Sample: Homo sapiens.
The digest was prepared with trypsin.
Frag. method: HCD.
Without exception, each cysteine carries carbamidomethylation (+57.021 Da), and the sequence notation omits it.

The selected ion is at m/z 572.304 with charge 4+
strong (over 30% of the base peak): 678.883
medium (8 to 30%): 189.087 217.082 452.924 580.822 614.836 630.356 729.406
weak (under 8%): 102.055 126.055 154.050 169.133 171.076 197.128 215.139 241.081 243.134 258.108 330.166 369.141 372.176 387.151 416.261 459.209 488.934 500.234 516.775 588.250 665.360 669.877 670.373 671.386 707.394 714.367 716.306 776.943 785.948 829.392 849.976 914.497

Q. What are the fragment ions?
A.
416.261	y7++
580.822	y10++ +AEE
630.356	y11++ +V
678.883	y12++ +P
452.924	y12+++
729.406	y13++ +T
785.948	y14++ +L
849.976	y15++ +Q
914.497	y16++ +E
217.082	b2 +SE
330.166	b3 +L
459.209	b4 +E
588.250	b5 +E
716.306	b6 +Q
829.392	b7 +L
669.877	y12-H2O++
670.373	y12-NH3++
776.943	y14-H2O++
189.087	a2
169.133	internal PV-CO
197.128	internal PV
215.139	internal LT
243.134	internal EL
258.108	internal EQ
369.141	internal EEQ-H2O
372.176	internal ELE
387.151	internal EEQ
500.234	internal LEEQ
102.055	imm(E)

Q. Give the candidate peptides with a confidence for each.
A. SELEEQLTPVAEETRARLSK (prob. 0.99)